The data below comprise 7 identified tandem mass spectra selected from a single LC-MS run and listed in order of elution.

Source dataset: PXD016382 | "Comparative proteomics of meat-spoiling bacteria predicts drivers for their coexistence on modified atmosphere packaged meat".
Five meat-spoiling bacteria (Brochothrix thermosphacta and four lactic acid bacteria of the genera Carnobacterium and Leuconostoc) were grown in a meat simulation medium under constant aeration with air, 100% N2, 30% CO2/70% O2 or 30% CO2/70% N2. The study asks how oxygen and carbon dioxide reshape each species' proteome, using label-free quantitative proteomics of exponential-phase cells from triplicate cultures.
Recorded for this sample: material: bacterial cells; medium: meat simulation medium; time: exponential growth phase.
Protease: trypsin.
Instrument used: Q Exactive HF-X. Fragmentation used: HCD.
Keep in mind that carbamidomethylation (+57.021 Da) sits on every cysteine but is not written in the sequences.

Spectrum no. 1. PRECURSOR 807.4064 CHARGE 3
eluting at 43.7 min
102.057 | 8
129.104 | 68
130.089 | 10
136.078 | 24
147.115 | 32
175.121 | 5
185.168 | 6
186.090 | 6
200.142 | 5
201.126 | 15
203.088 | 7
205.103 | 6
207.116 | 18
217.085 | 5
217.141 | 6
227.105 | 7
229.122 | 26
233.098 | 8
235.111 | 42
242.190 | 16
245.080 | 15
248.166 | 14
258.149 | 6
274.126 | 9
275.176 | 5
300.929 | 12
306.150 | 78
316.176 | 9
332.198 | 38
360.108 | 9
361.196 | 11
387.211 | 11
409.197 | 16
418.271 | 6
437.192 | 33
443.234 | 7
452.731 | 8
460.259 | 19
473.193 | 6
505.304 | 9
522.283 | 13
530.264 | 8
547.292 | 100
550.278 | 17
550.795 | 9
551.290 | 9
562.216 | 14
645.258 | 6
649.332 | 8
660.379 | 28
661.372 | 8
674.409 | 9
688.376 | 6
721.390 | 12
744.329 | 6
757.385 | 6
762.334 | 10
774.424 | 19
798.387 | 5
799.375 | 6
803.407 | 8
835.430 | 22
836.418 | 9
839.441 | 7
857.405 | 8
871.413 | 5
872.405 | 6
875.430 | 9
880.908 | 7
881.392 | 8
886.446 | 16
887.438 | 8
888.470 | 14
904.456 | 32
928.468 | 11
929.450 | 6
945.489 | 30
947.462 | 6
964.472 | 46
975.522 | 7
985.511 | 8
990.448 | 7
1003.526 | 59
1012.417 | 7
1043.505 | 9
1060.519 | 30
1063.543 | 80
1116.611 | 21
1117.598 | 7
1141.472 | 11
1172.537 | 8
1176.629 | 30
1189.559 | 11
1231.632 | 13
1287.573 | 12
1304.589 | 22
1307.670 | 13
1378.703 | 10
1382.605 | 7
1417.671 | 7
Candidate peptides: {"KLPEGYDTVLDEDGNNISQGQK": "almost certain"}
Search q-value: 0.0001
Protein: ABC transporter ATP-binding protein (BTBSAS_160006, A0A1D2L2S1)
Location: 483-504
What each peak is:
- 547.292: y5
- 129.104: y1-H2O
- 1003.526: b9
- 332.198: y3
- 904.456: b8
- 147.115: y1
- 945.489: y9
- 1060.519: y10
- 660.379: y6
- 136.078: imm Y
- 1304.589: y12
- 1116.611: b10
- 460.259: y4
- 774.424: y7
- 242.190: b2
- 886.446: b8-H2O
- 888.470: y8
- 1231.632: b11
- 1287.573: y12-NH3
- 928.468: y9-NH3
- 1189.559: y11
- 130.089: y1-NH3
- 360.108: internal-DED
- 102.057: imm E
- 985.511: b9-H2O
- 803.407: b7
- 452.731: b8 2+
- 530.264: y5-NH3
- 1172.537: y11-NH3
- 443.234: y4-NH3
- 880.908: b16 2+
- 1417.671: y13
- 872.405: b16-NH3 2+
- 688.376: b6
- 473.193: internal-LDED
- 258.149: y2-NH3
- 275.176: y2
Probably mixed in: YAAMIVENSESGITK (2+, m/z 806.91): b2 235.111, y2 248.166, b3 306.150, y4 418.271, b4 437.192, y5 505.304, b5 550.278, y8 835.430, y9 964.472, y10 1063.543, y11 1176.629, y12 1307.670, y13 1378.703

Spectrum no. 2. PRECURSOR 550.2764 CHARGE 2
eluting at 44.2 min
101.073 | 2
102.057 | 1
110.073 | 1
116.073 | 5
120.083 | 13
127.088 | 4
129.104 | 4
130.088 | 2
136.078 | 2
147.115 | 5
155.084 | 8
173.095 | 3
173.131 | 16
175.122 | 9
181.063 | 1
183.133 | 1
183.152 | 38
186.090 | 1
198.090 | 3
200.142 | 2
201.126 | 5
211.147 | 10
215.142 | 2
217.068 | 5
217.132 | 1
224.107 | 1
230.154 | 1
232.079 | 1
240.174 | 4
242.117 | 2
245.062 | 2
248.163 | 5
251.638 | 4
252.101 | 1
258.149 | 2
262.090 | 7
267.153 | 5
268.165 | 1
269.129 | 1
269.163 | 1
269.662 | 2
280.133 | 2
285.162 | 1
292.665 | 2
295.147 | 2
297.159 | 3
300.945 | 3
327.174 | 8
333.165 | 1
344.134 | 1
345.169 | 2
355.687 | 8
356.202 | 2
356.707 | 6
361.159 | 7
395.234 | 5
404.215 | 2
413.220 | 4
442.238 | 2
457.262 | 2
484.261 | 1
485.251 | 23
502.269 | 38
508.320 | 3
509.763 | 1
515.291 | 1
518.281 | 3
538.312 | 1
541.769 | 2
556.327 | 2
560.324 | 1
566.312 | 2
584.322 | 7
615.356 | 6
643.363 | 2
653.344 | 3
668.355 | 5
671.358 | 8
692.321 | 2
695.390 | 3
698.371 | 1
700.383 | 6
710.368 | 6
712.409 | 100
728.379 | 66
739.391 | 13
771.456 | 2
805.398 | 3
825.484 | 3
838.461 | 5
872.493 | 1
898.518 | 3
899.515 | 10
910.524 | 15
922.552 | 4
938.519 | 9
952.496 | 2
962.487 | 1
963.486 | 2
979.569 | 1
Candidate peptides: {"M[Oxidation]NVACIFTK": "highly likely"}
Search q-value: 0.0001
What each peak is:
- 739.391: y6
- 120.083: imm F
- 361.159: b3
- 262.090: b2
- 147.115: y1
- 668.355: y5
- 395.234: y3
- 248.163: y2
- 838.461: y7
- 129.104: y1-H2O
- 198.090: b2-CH4SO
- 508.320: y4
- 297.159: b3-CH4SO
- 245.062: b2-NH3
- 130.088: y1-NH3
- 344.134: b3-NH3
- 333.165: a3
- 230.154: y2-H2O
Probably mixed in: RAGAEVSGPIPLPTER (3+, m/z 550.65): y1 175.122, b5 485.251, y4 502.269, b6 584.322, y5 615.356, b7 671.358, y6 712.409, b8 728.379, y8 922.552, b10 938.519, y9 979.569

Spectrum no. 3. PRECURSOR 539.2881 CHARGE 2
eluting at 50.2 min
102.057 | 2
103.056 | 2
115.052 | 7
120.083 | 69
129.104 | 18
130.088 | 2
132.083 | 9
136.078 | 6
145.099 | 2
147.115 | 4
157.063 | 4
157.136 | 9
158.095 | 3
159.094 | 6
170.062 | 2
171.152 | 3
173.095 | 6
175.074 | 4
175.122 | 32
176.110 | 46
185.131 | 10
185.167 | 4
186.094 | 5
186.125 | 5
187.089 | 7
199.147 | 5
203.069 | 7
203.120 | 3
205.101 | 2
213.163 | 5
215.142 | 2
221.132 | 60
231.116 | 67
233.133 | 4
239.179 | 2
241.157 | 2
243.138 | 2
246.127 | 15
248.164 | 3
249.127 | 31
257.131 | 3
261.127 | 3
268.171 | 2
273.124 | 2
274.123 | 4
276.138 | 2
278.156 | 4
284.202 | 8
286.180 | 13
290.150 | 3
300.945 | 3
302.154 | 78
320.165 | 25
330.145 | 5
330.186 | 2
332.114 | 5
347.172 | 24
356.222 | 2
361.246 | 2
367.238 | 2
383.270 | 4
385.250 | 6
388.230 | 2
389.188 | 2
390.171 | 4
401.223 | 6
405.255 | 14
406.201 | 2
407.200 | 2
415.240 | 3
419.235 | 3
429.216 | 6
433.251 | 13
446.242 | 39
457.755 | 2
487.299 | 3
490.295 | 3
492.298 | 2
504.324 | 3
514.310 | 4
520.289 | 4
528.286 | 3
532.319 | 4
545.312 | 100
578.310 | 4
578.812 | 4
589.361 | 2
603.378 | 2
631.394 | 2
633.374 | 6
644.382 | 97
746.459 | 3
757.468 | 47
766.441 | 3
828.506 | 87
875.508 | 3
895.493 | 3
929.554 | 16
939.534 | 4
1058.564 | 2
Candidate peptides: {"SDEILLEMK": "highly likely"}
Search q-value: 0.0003
Protein: Quinone oxidoreductase (BTBSAS_160049, A0A1D2L2M9)
Location: 28-36
What each peak is:
- 129.104: y1-H2O
- 203.069: b2
- 633.374: y5
- 332.114: b3
- 520.289: y4
- 278.156: y2
- 390.171: y3-NH3
- 147.115: y1
- 175.074: a2
- 746.459: y6
- 261.127: y2-NH3
- 875.508: y7
- 407.200: y3
- 130.088: y1-NH3
- 389.188: y3-H2O
- 102.057: imm E
Probably mixed in: FTALVVVGDR (2+, m/z 538.82): y1 175.122, b2 249.127, y2 290.150, b3 320.165, y3 347.172, b4 433.251, y4 446.242, b5 532.319, y5 545.312, b6 631.394, y6 644.382, y7 757.468, y8 828.506, y9 929.554

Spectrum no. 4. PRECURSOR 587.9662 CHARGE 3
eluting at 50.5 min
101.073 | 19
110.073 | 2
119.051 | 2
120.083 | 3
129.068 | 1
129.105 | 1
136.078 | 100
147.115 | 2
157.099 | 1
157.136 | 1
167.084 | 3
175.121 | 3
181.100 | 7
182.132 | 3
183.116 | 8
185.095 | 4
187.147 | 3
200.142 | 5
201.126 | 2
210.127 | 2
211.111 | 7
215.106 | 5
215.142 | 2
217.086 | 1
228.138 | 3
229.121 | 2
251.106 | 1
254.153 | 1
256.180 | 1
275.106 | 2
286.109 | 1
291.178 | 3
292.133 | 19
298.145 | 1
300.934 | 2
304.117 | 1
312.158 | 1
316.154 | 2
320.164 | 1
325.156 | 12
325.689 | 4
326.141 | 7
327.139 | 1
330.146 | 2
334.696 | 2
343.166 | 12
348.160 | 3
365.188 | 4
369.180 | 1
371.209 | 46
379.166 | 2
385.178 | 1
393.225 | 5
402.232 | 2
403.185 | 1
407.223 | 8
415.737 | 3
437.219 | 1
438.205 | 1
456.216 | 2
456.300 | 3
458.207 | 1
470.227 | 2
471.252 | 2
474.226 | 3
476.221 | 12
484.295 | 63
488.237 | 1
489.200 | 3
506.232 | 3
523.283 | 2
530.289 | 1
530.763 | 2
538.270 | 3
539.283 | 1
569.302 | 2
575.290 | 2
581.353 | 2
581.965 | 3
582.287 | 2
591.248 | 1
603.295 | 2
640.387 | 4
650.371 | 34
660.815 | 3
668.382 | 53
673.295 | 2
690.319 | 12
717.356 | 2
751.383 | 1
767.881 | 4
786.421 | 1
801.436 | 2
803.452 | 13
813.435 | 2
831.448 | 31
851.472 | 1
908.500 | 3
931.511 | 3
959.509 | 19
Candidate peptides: {"QVTLDCHGSLLTFDR": "highly likely"}
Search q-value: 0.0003
Protein: Component of the preprotein translocase (yajC, A0A291BVQ8)
Location: 59-73
What each peak is:
- 101.073: a1
- 211.111: b2-NH3
- 200.142: a2
- 767.881: y13 2+
- 581.965: p-H2O 3+
- 228.138: b2
- 908.500: y8
- 538.270: y4
- 120.083: imm F
- 175.121: y1
- 660.815: y11 2+
- 110.073: imm H
- 603.295: y10 2+
- 456.216: b8 2+
- 523.283: y9 2+
- 582.287: p-NH3 3+
- 210.127: b2-H2O
- 717.356: y12 2+
- 312.158: b3-NH3
- 851.472: y7
- 437.219: y3

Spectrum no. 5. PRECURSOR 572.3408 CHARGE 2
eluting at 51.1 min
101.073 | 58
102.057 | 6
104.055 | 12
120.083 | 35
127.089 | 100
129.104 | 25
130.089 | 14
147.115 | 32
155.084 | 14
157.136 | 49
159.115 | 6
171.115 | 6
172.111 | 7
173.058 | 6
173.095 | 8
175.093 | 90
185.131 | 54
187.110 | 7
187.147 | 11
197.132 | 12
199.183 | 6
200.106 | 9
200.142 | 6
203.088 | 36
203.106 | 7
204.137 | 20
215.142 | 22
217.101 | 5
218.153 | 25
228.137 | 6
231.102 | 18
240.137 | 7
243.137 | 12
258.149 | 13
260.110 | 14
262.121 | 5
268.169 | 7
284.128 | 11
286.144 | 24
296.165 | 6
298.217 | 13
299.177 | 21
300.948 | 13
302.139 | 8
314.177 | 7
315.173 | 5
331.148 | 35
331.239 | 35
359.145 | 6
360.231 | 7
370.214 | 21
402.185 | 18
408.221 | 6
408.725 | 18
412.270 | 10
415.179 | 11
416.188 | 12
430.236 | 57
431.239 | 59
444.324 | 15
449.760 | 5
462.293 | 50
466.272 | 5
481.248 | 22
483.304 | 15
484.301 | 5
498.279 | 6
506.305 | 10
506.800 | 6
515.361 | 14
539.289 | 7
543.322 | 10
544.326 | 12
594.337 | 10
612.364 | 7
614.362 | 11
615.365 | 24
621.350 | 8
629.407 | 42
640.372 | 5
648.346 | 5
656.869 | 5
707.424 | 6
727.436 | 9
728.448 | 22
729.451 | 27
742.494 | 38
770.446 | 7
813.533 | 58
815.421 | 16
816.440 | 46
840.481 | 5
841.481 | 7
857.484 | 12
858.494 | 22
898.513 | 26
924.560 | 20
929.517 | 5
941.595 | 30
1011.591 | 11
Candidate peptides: {"AMQAINAILAK": "almost certain"}
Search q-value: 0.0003
What each peak is:
- 175.093: a2
- 813.533: y8
- 101.073: imm Q
- 629.407: y6
- 742.494: y7
- 203.088: b2
- 331.239: y3
- 331.148: b3
- 147.115: y1
- 941.595: y9
- 218.153: y2
- 129.104: y1-H2O
- 299.177: internal-AIN
- 370.214: internal-AINA
- 924.560: y9-NH3
- 402.185: b4
- 444.324: y4
- 130.089: y1-NH3
- 515.361: y5
- 298.217: internal-AIL
- 104.055: imm M
- 200.142: y2-H2O
Probably mixed in: DGLEIALPEGK (2+, m/z 571.32): b2 173.058, y2 204.137, b3 286.144, y4 430.236, y5 543.322, y6 614.362

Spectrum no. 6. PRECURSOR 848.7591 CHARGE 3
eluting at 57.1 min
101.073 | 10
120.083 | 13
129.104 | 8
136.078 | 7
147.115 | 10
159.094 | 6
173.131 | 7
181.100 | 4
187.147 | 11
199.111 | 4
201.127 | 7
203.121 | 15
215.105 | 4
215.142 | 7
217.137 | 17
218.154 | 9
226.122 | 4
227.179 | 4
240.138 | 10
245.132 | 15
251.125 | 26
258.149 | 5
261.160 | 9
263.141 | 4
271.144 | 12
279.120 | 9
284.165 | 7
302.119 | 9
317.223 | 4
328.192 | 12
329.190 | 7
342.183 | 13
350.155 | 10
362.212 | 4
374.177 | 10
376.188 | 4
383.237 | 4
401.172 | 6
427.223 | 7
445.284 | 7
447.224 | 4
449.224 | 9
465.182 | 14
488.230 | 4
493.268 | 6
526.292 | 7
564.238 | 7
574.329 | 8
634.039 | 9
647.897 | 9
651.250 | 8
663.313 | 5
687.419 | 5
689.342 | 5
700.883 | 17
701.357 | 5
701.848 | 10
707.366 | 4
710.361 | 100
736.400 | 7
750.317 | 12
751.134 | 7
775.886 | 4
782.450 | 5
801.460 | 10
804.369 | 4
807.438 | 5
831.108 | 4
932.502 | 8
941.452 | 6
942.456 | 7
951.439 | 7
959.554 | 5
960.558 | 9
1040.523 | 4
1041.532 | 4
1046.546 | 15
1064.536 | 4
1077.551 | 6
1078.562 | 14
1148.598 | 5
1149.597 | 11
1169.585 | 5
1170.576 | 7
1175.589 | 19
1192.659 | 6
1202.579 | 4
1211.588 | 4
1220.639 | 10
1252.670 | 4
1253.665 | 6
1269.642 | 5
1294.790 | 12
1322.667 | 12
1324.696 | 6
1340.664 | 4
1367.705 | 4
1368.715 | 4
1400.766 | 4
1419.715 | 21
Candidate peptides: {"AAQAVNYSGAGTIEFIFDYHQNK": "highly likely"}
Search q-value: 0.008
Protein: Biotin carboxylase (accC, A0A2X0Q9Z0)
Location: 262-284
What each peak is:
- 120.083: imm F
- 342.183: b4
- 271.144: b3
- 101.073: imm Q
- 147.115: y1
- 261.160: y2
- 129.104: y1-H2O
- 951.439: y7
- 136.078: imm Y
- 689.342: y5
- 1211.588: y9
- 1340.664: y10
- 804.369: y6
- 1064.536: y8
Probably mixed in: FMPFENMNIEQVAK (2+, m/z 849.42): y2 218.154, b2 279.120, y3 317.223, y4 445.284, y5 574.329, y7 801.460, y8 932.502, y9 1046.546, y10 1175.589, y11 1322.667, y12 1419.715

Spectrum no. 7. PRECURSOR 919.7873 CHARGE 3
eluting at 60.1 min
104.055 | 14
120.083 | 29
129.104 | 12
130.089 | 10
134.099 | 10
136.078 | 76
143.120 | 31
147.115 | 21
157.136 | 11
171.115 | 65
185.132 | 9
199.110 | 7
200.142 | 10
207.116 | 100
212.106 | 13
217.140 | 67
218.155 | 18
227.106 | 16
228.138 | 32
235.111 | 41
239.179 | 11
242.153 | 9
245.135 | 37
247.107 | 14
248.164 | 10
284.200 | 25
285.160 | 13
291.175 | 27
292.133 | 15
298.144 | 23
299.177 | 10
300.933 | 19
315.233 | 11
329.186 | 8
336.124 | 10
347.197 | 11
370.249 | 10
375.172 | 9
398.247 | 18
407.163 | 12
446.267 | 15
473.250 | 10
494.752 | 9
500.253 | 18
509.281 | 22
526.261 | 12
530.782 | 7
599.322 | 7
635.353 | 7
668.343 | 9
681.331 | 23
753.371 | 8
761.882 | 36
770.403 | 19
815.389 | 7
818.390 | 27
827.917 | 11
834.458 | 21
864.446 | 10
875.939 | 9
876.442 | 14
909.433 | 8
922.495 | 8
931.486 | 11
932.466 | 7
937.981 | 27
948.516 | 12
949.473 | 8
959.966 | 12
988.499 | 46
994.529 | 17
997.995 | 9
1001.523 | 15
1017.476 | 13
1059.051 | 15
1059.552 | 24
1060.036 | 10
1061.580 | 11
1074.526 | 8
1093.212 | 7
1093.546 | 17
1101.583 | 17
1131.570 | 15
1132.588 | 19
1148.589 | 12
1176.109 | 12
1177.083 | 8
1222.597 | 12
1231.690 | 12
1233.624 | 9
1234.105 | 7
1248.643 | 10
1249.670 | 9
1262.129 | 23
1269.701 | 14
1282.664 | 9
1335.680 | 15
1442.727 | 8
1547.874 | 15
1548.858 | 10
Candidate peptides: {"AYGDSFELFEQSNPLHDVYVVEAK": "almost certain"}
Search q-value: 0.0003
What each peak is:
- 207.116: a2
- 136.078: imm Y
- 235.111: b2
- 120.083: imm F
- 937.981: y16 2+
- 1059.552: y9
- 1262.129: y22 2+
- 147.115: y1
- 1132.588: y19 2+
- 218.155: y2
- 994.529: y17 2+
- 292.133: b3
- 446.267: y4
- 1059.051: y18 2+
- 1269.701: y11
- 407.163: b4
- 129.104: y1-H2O
- 1176.109: y20 2+
- 347.197: y3
- 336.124: internal-YGD
- 864.446: y15 2+
- 130.089: y1-NH3
- 200.142: y2-H2O
- 1233.624: y21 2+
- 329.186: y3-H2O
- 922.495: y8
- 635.353: y11 2+